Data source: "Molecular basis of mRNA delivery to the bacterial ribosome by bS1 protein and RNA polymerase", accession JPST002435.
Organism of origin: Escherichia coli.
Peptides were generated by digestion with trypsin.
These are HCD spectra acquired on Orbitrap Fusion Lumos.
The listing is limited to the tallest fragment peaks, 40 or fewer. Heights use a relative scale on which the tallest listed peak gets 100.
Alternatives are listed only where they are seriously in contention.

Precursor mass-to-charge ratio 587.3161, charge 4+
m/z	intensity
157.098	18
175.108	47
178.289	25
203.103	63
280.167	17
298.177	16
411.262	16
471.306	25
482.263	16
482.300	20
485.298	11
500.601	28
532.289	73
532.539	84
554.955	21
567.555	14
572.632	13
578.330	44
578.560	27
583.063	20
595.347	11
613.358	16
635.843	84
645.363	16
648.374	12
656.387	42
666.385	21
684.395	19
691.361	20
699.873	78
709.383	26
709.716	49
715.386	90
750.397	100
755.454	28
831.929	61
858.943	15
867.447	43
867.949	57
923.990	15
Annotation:
| m/z | ion |
|---|---|
| 471.306 | y4 |
| 656.387 | y6 |
| 755.454 | y7 |
| 485.298 | y9(2+) |
| 578.330 | y11(2+) |
| 635.843 | y12(2+) |
| 699.873 | y13(2+) |
| 750.397 | y14(2+) |
| 500.601 | y14(3+) |
| 831.929 | y15(2+) |
| 554.955 | y15(3+) |
| 867.447 | y16(2+) |
| 923.990 | y17(2+) |
| 715.386 | y20(3+) |
| 203.103 | b2 |
| 613.358 | b6 |
| 684.395 | b7 |
| 691.361 | y13-NH3(2+) |
| 858.943 | y16-NH3(2+) |
| 482.263 | b5-H2O |
| 595.347 | b6-H2O |
| 666.385 | b7-H2O |
| 175.108 | a2 |
| 583.063 | p-NH3(4+) |
| 157.098 | VG internal |
| 280.167 | PSI-H2O internal |
| 298.177 | PSI internal |
| 411.262 | PSII internal |
| 482.300 | PSIIA internal |
| 645.363 | PSIIAY internal |
| 867.949 | y16(2+) iso1 |
Proposed peptide: TTPSIIAYTQDGETLVGQPAKR (confident)
Modified residues: none
Chemical formula: C102H168N28O35
Precursor error: +5.4 ppm
Protein: Chaperone protein DnaK (dnaK, P0A6Z0)
Position in protein: 35-56
Protein's organism: Escherichia coli
Order not fixed by the main ion series: P3-I5, G12-E13, T14-L15, G17-Q18, P19-R22